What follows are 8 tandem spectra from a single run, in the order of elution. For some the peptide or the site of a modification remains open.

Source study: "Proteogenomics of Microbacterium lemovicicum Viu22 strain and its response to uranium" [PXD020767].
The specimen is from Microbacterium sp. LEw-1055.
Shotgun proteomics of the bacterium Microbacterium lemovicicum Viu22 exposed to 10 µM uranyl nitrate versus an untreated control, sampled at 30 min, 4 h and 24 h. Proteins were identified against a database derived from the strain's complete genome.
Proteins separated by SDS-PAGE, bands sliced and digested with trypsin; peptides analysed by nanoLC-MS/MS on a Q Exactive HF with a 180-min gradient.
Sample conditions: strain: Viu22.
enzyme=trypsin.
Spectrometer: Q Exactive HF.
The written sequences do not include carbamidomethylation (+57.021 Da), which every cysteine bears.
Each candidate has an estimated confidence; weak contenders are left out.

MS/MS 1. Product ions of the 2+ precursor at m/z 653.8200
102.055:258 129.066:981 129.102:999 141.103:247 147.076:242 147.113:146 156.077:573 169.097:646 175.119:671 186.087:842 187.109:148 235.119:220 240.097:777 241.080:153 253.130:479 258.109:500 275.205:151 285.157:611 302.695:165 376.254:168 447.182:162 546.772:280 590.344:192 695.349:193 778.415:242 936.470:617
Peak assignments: -
Call: unknown

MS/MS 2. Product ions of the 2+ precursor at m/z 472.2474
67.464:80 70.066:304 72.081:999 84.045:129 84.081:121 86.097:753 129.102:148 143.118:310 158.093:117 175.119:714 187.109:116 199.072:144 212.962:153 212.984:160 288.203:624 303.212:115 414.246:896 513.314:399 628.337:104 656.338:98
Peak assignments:
y1	175.119
y4	414.246
y5	513.314
y6	628.337
y1-17	158.093
b2-18	199.072
SV internal	187.109
imm P	70.066
imm V	72.081
imm E-18	84.045
Call: ESVDVPAAR
Estimated confidence: fairly high, 85%
Precursor mass error: +3.4 ppm
Share of listed intensity explained: 60%

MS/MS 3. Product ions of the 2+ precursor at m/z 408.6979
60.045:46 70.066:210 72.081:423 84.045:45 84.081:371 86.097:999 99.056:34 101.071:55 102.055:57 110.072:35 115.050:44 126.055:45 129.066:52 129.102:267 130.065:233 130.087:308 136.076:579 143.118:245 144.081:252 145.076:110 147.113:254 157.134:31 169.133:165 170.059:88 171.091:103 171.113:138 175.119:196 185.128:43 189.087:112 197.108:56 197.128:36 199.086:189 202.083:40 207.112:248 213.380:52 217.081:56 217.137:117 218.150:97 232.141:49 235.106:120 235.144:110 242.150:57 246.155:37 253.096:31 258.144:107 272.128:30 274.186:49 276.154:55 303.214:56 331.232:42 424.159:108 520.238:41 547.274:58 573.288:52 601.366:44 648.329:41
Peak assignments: -
Call: unassigned

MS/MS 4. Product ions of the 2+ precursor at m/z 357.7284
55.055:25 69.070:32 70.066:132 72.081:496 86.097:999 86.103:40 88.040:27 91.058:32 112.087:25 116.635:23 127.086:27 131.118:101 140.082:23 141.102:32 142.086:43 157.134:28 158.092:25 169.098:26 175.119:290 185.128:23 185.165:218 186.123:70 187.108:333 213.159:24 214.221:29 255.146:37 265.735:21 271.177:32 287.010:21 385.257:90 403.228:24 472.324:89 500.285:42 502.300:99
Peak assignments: -
Call: not identified

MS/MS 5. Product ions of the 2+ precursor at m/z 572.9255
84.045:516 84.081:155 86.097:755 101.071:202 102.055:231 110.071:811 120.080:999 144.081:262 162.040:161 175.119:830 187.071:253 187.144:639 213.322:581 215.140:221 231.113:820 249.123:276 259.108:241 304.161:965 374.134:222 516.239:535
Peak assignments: -
Call: no peptide assigned

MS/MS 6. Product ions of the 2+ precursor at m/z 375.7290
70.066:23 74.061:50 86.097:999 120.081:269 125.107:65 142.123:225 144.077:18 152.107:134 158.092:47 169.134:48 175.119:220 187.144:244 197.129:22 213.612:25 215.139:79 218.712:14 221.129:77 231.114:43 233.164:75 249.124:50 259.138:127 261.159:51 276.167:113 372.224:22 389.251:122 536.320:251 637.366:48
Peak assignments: -
Call: no confident match

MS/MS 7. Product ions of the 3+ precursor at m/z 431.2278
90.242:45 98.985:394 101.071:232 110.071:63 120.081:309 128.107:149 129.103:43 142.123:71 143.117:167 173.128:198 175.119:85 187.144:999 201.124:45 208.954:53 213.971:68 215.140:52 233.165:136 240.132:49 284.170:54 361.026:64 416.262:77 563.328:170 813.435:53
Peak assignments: -
Call: unknown

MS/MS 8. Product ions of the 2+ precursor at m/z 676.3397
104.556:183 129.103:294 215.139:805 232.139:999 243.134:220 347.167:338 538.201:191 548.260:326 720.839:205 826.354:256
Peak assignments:
y5	548.260
y7	826.354
b2	243.134
a2	215.139
Call: EIVALYDAACAR
Estimated confidence: medium, 75%